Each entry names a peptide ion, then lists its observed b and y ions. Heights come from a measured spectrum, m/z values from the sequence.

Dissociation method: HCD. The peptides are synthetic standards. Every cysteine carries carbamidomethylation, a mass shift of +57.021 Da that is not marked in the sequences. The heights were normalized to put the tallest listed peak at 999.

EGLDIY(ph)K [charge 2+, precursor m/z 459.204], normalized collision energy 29
147.113 90 y1
187.071 80 b2
309.630 10 y4++
366.172 50 y5++
390.142 929 y2
503.227 509 y3
618.253 999 y4
731.338 120 y5
788.359 100 y6

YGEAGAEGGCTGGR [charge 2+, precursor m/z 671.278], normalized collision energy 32
175.119 30 y1
221.092 410 b2
232.140 20 y2
289.162 80 y3
350.135 350 b3
390.210 60 y4
397.167 10 y8++
421.172 100 b4
432.685 10 y9++
478.193 20 b5
496.714 20 y11++
549.230 30 b6
550.240 60 y5
607.262 150 y6
664.283 849 y7
678.273 10 b7
793.326 629 y8
864.363 350 y9
921.384 999 y10
992.421 519 y11
1121.464 70 y12
1178.485 140 y13

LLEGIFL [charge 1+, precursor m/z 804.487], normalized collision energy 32
132.102 20 y1
227.175 619 b2
279.170 509 y2
356.218 140 b3
392.254 10 y3
413.239 999 b4
526.324 140 b5
578.318 20 y5
673.392 30 b6

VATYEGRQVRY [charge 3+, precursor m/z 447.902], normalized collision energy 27
171.113 140 b2
182.081 20 y1
389.720 70 y6++
454.241 70 y7++
535.773 140 y8++
586.296 999 y9++
621.815 709 y10++

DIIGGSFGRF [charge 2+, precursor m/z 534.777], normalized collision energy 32
166.086 30 y1
229.118 260 b2
342.202 20 b3
379.209 20 y3
420.722 20 y8++
526.277 50 y4
613.309 50 y5
670.331 190 y6
727.352 999 y7
840.436 440 y8

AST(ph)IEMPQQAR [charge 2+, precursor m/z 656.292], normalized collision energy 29
175.119 30 y1
246.156 30 y2
300.167 30 y5++
365.687 20 y6++
374.215 30 y3
502.273 20 y4
582.217 10 b5
599.326 999 y5
730.366 420 y6
859.409 549 y7
972.493 110 y8

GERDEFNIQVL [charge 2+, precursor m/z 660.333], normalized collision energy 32
132.102 100 y1
231.170 230 y2
359.229 30 y3
367.659 30 b6++
424.680 220 b7++
458.199 50 b4
481.222 230 b8++
545.252 50 b9++
587.242 90 b5
594.786 50 b10++
734.310 150 b6
848.353 999 b7
961.437 480 b8
1089.496 889 b9